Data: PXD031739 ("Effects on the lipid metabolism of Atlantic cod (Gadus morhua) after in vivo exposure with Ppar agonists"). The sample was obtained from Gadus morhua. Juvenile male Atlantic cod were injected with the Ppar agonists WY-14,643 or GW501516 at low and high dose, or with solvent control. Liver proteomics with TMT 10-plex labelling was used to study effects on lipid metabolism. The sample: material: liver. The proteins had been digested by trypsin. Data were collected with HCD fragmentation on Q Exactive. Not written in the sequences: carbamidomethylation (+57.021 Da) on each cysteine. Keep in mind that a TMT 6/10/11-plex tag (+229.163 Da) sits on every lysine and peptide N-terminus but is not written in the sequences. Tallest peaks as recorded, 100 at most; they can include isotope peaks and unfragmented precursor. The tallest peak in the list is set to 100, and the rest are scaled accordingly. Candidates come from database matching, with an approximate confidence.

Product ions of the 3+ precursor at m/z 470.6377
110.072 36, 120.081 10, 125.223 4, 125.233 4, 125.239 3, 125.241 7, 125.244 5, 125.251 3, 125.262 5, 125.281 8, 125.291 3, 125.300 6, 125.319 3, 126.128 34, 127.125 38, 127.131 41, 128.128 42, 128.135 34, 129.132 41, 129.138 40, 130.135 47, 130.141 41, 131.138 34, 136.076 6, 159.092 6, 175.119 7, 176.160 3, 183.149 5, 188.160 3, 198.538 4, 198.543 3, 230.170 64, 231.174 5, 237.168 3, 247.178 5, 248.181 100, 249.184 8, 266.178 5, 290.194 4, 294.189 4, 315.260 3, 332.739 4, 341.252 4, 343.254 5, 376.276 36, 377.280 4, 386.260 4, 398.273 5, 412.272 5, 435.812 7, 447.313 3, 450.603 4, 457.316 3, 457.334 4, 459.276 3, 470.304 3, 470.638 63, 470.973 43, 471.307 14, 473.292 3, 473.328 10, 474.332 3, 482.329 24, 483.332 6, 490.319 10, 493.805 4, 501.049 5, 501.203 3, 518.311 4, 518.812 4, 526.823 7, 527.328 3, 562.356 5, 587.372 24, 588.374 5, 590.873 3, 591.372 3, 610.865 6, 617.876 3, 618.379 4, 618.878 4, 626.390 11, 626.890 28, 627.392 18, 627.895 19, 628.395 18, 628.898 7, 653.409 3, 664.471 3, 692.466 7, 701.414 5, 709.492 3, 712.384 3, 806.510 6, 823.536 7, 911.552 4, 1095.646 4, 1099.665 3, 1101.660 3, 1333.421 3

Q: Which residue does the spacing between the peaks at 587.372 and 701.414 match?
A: The peaks are 114.042 apart, matching asparagine (N) with residue mass 114.043.

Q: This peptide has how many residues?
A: Its length is 8 residues.

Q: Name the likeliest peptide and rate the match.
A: LRPINPNK
Chance of being right: 99%
Other candidates: none found

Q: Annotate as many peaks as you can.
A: 126.128 is tag reporter, 127.125 is tag reporter, 127.131 is tag reporter, 128.128 is tag reporter, 128.135 is tag reporter, 129.132 is tag reporter, 129.138 is tag reporter, 130.135 is tag reporter, 130.141 is tag reporter, 131.138 is tag reporter, 230.170 is tag ion, 231.174 is tag ion iso1, 290.194 is b3-NH3++, 294.189 is y3++, 315.260 is a1+, 343.254 is b1+, 376.276 is y1+, 377.280 is y1+ iso1, 412.272 is b5++, 470.638 is precursor+++, 470.973 is precursor+++ iso1, 471.307 is precursor+++ iso2, 473.292 is y2-NH3+, 482.329 is b2-NH3+, 483.332 is b2-NH3+ iso1, 490.319 is y2+, 587.372 is y3+, 588.374 is y3+ iso1, 692.466 is b4-NH3+, 701.414 is y4+, 709.492 is b4+, 806.510 is b5-NH3+, 823.536 is b5+, 911.552 is y6+

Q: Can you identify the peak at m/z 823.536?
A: The ion observed at m/z 823.536 is b5+. It represents the first 5 residues (LRPIN), charge 1+.

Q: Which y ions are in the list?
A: y1, y2, y3, y4 and y6.

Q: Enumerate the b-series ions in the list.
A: b1, b4 and b5.

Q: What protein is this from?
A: Agenet-like domain-containing protein (A0A8C5B4Z4), residues 92 to 99 (not unique: other genes encoding it, 6).